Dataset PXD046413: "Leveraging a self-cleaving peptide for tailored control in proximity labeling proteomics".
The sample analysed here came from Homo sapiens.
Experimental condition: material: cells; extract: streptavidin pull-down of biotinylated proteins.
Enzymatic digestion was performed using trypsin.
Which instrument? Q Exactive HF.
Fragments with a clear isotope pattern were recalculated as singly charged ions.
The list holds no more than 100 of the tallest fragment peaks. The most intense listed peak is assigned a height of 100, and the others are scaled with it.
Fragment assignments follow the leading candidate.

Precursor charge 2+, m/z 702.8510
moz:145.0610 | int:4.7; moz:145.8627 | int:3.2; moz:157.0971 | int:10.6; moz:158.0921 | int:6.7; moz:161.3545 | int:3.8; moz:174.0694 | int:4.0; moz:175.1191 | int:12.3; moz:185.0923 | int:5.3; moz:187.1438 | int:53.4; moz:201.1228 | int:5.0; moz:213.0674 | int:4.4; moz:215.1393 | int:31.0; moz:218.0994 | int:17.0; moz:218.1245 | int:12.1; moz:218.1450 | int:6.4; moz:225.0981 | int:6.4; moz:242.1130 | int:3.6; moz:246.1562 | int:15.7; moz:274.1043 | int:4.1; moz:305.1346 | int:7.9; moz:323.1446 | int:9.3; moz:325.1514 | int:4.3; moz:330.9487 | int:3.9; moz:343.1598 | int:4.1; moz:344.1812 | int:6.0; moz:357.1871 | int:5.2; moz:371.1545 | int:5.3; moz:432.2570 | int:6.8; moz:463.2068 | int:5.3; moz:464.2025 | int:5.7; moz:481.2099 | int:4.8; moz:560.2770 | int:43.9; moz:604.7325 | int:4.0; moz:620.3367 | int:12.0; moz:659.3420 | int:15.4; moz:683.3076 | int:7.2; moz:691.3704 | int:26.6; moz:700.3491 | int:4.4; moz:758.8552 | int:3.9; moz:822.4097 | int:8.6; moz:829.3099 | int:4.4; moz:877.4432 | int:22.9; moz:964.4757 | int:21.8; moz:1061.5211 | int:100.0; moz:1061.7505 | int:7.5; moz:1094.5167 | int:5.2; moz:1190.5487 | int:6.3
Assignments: y1 +R at 175.12, y4 +SLG at 432.26, y6 +ST at 620.34, y7 +A at 691.37, y9 +GE at 877.44, y10 +S at 964.48, y11 +P at 1061.52, b2 +TL at 215.14, b3 +E at 344.18, y1-NH3 at 158.09, a2 at 187.14, internal-SG at 145.06, internal-PS-CO at 157.10, internal-PS at 185.09, internal-SL at 201.12, internal-PSG at 242.11, internal-SGE at 274.10, internal-EPSG at 371.15
Candidate peptides:
#1 TLEPSGEASTSLGR (confidence 99%)
Chemical formula: C57H97N17O24
Share of listed intensity explained: 59%
Precursor neutral mass: 1403.687 Da
Residues the ladder does not order: T1-L2, G6-E7, S9-T10, S11-G13